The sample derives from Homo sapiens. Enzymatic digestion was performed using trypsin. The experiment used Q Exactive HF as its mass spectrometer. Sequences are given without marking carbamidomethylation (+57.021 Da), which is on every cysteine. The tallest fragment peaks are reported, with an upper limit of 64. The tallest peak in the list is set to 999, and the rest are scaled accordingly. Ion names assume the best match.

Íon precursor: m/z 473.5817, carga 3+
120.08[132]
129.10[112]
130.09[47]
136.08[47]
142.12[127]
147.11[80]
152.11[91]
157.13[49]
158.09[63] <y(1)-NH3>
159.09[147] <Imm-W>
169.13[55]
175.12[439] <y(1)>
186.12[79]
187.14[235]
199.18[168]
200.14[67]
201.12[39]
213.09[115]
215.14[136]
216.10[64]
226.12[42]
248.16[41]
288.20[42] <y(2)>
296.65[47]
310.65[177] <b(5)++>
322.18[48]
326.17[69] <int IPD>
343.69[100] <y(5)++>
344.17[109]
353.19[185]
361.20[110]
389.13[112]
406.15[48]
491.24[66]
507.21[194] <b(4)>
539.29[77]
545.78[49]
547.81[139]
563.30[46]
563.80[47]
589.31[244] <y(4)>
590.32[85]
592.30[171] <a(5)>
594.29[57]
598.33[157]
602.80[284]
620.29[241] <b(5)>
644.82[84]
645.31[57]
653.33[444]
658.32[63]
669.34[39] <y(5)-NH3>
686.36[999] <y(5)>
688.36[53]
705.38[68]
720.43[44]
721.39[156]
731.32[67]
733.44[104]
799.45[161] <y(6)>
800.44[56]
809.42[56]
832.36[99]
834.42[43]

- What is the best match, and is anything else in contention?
  CKM(ox)AIIPDWLR (firm, 99%)

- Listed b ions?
  b4 and b5.